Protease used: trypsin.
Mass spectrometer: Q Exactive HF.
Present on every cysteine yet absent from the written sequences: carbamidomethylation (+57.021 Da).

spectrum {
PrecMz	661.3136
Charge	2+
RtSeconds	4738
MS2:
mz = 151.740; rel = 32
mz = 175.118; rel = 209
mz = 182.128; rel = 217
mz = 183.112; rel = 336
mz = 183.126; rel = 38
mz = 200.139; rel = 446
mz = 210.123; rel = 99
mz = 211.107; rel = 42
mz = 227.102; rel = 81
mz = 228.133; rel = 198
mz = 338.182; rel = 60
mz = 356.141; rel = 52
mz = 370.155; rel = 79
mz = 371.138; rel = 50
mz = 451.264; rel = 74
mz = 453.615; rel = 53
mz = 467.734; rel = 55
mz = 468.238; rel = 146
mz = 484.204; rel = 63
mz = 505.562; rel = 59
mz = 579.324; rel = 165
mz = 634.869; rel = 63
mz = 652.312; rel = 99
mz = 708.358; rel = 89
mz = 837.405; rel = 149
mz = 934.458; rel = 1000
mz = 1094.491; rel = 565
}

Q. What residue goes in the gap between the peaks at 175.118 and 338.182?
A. A residue mass of 163.063, that of tyrosine (Y), matches the observed gap of 163.064.

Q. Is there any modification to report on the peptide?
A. Modifications to report: none.

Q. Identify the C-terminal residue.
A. R, that is, arginine.

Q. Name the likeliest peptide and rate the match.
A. QVCPEEQIYR (almost certain, 99%)

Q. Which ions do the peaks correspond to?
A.
* 175.118 = y1
* 338.182 = y2
* 451.264 = y3
* 579.324 = y4
* 708.358 = y5
* 837.405 = y6
* 934.458 = y7
* 467.734 = y7^2+
* 1094.491 = y8
* 228.133 = b2
* 210.123 = b2-H2O
* 211.107 = b2-NH3
* 370.155 = b3-H2O
* 371.138 = b3-NH3
* 200.139 = a2
* 652.312 = p-H2O^2+
* 227.102 = internal PE
* 356.141 = internal PEE
* 484.204 = internal PEEQ

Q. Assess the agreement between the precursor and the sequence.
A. The calculated m/z comes out at 661.3139, for an error of -0.4 ppm.

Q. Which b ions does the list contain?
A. b2.

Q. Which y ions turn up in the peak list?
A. y1, y2, y3, y4, y5, y6, y7 and y8.

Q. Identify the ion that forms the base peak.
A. The peak at m/z 934.458 comes from y7, that is, the last 7 residues (PEEQIYR), charge 1+.